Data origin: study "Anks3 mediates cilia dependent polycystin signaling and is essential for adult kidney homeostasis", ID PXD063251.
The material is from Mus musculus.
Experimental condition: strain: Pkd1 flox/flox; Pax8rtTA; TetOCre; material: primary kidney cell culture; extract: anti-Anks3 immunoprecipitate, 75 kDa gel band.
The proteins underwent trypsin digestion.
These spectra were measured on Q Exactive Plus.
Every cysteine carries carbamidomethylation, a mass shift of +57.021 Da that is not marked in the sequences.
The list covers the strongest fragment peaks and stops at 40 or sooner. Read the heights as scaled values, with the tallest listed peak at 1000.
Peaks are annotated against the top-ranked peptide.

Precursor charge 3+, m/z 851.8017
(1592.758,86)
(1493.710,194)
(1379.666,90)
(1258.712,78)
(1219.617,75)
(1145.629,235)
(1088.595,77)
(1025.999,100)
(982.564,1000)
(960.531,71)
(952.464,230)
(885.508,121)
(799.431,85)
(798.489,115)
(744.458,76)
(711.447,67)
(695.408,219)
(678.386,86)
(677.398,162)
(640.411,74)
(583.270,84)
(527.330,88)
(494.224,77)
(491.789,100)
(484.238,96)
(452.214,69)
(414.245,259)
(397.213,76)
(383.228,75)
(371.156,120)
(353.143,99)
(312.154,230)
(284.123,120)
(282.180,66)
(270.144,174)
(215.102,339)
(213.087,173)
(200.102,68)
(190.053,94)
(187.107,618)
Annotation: 414.245 is y4; 527.330 is y5 +L; 640.411 is y6 +L; 711.447 is y7 +A; 798.489 is y8 +S; 885.508 is y9 +S; 982.564 is y10 +P; 491.789 is y10++; 1145.629 is y11 +Y; 1258.712 is y12 +L; 200.102 is b2 +QA; 695.408 is b7; 284.123 is b3-NH3; 452.214 is b5-NH3; 677.398 is b7-H2O; 678.386 is b7-NH3; 270.144 is internal ATP; 282.180 is internal PAL; 383.228 is internal TPAL
Candidate: QATPALIPTETTALYPSSALLPAAR, probability 90%
Molecular formula: C115H189N29O36
Theoretical neutral mass: 2552.3850 Da
Explained intensity: 51%
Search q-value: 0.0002
Protein: Epithelial splicing regulatory protein 2 (Esrp2, Q8K0G8)
Location: 581-605
Species: Mus musculus
Neutral mass: 2552.383 Da
Order not shown by the fragments: Q1-A2, T3-I7, P8-A13, P22-R25